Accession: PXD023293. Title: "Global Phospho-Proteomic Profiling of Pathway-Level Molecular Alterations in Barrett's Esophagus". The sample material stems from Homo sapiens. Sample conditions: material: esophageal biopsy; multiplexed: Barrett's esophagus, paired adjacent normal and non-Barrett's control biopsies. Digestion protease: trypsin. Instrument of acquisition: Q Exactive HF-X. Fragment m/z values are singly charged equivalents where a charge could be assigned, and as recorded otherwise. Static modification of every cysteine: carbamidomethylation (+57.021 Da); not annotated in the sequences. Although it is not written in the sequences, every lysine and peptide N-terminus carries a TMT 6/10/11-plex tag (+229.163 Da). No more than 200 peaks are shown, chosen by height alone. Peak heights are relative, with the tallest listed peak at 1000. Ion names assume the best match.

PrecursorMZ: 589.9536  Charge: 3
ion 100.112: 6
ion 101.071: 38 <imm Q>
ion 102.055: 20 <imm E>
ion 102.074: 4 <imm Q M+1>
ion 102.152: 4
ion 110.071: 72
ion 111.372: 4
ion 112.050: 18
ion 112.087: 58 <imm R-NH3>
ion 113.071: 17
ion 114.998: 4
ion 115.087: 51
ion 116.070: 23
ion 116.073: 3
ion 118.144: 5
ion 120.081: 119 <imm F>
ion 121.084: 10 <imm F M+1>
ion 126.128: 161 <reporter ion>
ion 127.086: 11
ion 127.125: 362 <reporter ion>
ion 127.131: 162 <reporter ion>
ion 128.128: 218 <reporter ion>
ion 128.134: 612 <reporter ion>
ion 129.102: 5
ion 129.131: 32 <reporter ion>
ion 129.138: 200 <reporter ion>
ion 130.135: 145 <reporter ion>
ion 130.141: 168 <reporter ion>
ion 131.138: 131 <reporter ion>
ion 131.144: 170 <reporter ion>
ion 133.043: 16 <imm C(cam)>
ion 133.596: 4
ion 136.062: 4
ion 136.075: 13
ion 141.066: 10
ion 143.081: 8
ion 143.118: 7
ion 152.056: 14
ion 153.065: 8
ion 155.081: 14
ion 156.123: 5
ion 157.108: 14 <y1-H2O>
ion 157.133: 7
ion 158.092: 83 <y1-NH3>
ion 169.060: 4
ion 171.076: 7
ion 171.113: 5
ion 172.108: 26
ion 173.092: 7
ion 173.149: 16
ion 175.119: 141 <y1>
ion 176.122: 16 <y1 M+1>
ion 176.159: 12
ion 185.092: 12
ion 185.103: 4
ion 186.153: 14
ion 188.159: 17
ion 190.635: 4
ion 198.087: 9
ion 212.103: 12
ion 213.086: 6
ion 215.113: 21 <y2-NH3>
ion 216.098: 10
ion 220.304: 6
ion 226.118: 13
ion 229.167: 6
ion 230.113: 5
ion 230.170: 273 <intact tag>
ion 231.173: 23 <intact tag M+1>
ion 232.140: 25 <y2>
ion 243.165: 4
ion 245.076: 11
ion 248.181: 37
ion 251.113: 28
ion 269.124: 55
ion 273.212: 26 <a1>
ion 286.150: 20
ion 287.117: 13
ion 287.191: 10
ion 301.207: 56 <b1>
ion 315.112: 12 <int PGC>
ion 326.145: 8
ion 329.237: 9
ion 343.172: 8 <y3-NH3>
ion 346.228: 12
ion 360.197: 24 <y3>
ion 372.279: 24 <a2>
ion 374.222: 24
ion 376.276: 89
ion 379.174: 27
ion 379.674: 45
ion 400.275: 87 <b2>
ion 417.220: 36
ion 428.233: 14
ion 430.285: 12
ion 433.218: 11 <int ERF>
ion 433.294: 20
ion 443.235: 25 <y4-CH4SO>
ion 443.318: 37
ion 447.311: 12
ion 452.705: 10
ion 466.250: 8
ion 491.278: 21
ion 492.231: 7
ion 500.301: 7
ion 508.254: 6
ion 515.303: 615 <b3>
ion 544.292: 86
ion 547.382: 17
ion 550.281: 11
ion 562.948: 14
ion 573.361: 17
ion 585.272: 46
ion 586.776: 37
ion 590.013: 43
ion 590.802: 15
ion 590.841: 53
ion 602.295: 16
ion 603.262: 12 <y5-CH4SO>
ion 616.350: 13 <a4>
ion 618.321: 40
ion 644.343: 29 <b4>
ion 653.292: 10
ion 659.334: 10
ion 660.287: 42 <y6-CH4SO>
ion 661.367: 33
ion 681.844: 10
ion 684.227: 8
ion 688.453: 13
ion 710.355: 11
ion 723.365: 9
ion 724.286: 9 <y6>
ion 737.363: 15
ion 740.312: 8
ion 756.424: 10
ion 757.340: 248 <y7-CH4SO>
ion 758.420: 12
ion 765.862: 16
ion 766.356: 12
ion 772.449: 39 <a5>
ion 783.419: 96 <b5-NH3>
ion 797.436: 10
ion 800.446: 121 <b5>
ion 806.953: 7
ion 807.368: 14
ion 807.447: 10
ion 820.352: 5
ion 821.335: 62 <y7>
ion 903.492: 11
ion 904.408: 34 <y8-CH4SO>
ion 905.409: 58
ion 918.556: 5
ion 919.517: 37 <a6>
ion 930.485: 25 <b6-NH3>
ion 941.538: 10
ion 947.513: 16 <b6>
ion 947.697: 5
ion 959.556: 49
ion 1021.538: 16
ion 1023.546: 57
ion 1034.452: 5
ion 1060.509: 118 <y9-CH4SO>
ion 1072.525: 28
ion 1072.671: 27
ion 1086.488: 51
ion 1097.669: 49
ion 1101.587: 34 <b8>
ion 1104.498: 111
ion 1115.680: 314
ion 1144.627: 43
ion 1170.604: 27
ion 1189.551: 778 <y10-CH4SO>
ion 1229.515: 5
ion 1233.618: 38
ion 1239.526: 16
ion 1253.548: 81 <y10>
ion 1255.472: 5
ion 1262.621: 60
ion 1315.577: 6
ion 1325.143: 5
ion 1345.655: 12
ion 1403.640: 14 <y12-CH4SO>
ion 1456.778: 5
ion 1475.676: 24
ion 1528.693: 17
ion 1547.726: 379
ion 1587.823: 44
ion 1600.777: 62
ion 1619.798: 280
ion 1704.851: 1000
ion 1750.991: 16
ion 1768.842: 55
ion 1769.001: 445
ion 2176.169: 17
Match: AVDERFPGCM(ox)QGR (confident, 99%)
Mods: oxidation on M10 | Chemical formula: C70[13C]4H119N22[15N]O23S2 | Calculated monoisotopic mass: 1766.8395 Da | Precursor error: -0.3 ppm | Share of listed intensity explained: 54% | Backbone bonds with an ion: 11 of 12 | Source protein: Phosphoenolpyruvate carboxykinase [GTP], mitochondrial (PCK2, Q16822) | Location: 143-155 | Species: Homo sapiens | Observed mass: 1766.839 Da | Order not fixed by the main ion series: C9-M10